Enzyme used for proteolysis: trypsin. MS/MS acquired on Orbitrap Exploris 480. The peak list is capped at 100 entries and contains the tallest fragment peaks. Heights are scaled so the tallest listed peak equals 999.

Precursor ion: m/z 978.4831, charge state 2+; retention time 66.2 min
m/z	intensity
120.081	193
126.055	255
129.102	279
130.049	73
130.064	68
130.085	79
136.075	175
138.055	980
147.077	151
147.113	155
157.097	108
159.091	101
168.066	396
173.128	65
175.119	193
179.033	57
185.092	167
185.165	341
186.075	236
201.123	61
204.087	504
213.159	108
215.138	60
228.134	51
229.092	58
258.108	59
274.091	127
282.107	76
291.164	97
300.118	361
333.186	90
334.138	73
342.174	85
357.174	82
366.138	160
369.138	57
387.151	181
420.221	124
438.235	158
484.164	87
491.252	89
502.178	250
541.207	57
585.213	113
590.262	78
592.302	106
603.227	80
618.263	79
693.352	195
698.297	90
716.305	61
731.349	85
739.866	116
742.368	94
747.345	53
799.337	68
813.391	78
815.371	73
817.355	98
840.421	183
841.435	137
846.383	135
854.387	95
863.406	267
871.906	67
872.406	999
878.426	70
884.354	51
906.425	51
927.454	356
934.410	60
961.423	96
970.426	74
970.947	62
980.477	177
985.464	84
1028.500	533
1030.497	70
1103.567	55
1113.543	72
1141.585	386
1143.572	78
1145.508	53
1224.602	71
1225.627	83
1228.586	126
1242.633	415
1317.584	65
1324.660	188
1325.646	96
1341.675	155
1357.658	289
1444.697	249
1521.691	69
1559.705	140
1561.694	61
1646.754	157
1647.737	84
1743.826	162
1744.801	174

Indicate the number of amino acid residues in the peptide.
A total of 19 residues.

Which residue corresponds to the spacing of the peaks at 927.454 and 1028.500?
A residue mass of 101.048, that of threonine (T), matches the observed gap of 101.046.

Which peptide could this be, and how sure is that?
VLPSDSN[Deamidated]TLTSFTTASASR [confident]

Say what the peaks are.
120.081 (Imm-F), 175.119 (y1), 185.165 (a2), 213.159 (b2), 282.107 (internal PSD-H2O), 300.118 (internal PSD), 333.186 (y3), 387.151 (internal PSDS), 420.221 (y4), 491.252 (y5), 502.178 (internal PSDSN[Deamidated]), 592.302 (y6), 603.227 (internal PSDSN[Deamidated]T), 693.352 (y7), 815.371 (b8), 840.421 (y8), 863.406 (y17-H2O++), 872.406 (y17++), 927.454 (y9), 1028.500 (y10), 1141.585 (y11), 1242.633 (y12), 1357.658 (y13), 1444.697 (y14), 1559.705 (y15), 1646.754 (y16)

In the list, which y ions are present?
y1, y3, y4, y5, y6, y7, y8, y9, y10, y11, y12, y13, y14, y15, y16 and y17.

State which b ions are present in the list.
b2 and b8.

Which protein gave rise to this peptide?
Inter-alpha-trypsin inhibitor heavy chain 2 (itih2, A0A8C4NZU9), residues 540 to 558.

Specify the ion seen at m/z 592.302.
The ion y6 gives the peak at m/z 592.302; it corresponds to the last 6 residues (TASASR), charge 1+.